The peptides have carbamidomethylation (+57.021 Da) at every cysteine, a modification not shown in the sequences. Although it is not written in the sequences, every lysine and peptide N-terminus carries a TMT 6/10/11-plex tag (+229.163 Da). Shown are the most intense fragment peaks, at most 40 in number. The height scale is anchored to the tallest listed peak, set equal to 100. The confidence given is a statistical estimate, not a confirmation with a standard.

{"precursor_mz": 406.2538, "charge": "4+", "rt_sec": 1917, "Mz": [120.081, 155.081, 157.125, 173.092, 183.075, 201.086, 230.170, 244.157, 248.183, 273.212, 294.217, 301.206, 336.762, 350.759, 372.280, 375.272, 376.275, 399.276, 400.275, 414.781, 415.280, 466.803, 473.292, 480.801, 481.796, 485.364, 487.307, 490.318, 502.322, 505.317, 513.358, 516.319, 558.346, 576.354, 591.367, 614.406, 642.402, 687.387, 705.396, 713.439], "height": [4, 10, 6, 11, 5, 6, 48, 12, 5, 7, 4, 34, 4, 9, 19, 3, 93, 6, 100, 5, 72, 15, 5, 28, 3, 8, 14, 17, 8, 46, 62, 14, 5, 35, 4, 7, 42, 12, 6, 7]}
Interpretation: KLEMATNK (0.99)
Modified residues: only the fixed ones | Chemical formula: C63[13C]12H131N14[15N]3O19S | Monoisotopic mass: 1620.9841 Da | Precursor mass error: +1.2 ppm | Protein match: Switch-associated protein 70 (SWAP70, Q9UH65) | Organism: Homo sapiens
Fragment assignments: 376.28: y1, 490.32: y2, 591.37: y3, 294.22: b1(2+), 350.76: b2(2+), 415.28: b3(2+), 480.80: b4(2+), 516.32: b5(2+), 473.29: y2-17, 230.17: intact tag

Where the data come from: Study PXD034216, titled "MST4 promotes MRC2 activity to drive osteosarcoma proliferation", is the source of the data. This one is from Homo sapiens. enzyme=trypsin. Measured on Orbitrap Fusion (HCD).